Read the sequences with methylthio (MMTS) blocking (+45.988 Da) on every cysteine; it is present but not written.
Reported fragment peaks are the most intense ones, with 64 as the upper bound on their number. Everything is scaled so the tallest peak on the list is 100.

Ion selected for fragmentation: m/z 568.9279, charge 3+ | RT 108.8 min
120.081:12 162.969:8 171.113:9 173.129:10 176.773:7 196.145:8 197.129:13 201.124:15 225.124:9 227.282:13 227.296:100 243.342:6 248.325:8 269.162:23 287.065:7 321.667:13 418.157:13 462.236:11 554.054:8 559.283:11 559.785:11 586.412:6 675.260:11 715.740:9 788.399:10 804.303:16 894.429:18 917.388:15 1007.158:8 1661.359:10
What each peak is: 120.08 (imm(F)), 173.13 (a_2), 201.12 (b_2), 269.16 (y_2), 418.16 (y_3), 462.24 (b_4), 559.28 (b_5), 675.26 (y_5), 788.40 (b_7), 804.30 (y_6), 917.39 (y_7)
Putative peptide: LSFNPTQLEEQCHI
ID confidence: 0.99
Mods: only the fixed ones; Calculated monoisotopic mass: 1703.7647 Da; Bond coverage: 8 of 13; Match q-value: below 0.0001; Source protein: Beta-lactoglobulin (LGB, P02754); Residues: 165-178; Protein's organism: Bos taurus

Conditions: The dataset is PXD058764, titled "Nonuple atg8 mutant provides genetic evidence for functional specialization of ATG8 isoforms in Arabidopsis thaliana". Species of origin: Arabidopsis thaliana. Recorded for this sample: strain: Col-0; material: seedlings, 7-day-old; extract: streptavidin pull-down of biotinylated proteins, on-bead trypsin digest. The protein sample was treated with trypsin for digestion. Setup: Orbitrap Exploris 480, HCD.